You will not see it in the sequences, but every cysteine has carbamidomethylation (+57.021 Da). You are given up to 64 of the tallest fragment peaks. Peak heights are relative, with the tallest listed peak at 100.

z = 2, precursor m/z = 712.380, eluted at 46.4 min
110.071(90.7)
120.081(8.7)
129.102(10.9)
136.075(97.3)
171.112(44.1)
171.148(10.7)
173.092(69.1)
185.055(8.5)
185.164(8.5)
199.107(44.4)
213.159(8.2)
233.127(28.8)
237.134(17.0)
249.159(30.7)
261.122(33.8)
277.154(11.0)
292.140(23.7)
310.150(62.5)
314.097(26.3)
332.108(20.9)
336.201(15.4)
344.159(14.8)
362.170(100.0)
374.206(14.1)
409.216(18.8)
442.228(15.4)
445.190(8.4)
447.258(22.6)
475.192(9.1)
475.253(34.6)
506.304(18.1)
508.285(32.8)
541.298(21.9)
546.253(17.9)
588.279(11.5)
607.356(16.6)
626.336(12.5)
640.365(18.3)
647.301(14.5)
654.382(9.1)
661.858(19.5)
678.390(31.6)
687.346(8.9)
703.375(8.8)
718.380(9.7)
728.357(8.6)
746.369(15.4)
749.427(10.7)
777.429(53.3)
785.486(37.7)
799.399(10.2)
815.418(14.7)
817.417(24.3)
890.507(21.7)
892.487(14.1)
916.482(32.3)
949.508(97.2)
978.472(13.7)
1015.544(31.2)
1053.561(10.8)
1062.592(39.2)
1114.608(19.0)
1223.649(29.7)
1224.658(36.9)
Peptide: TPYLGDVAVVVHPG
Confidence in the match: almost certain
Could also be: -
Molecular formula: C66H102N16O19
Calculated mass: 1422.7507 Da
Matched intensity: 71%
Bond coverage: 12 of 13
Organism: Homo sapiens
Stretches of unproven order: P13-G14
Labelled peaks: b(3) (362.170) | immonium Y (136.075) | y(10) (949.508) | immonium H (110.071) | y(2) (173.092) | y(3) (310.150) | b(2) (199.107) | a(2) (171.112) | y(11) (1062.592) | b(4) (475.253) | int. PY (261.122) | y(5) (508.285) | b(9) (916.482) | y(7) (678.390) | b(10) (1015.544) | int. YL-CO (249.159) | int. PY-CO (233.127) | y(3)-H2O (292.140) | a(4) (447.258) | y(13)++ (661.858) | b(11) (1114.608) | y(4) (409.216) | int. PYLGD (546.253) | int. VH (237.134) | y(6) (607.356) | b(7) (746.369) | int. VVH (336.201) | b(3)-H2O (344.159) | b(6) (647.301) | int. PYL (374.206) | y(9) (892.487) | b(12)++ (626.336) | int. YL (277.154) | b(8)-H2O (799.399) | precursor-H2O++ (703.375) | b(7)-H2O (728.357)

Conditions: The sample comes from Homo sapiens. Ion dissociation was performed by HCD.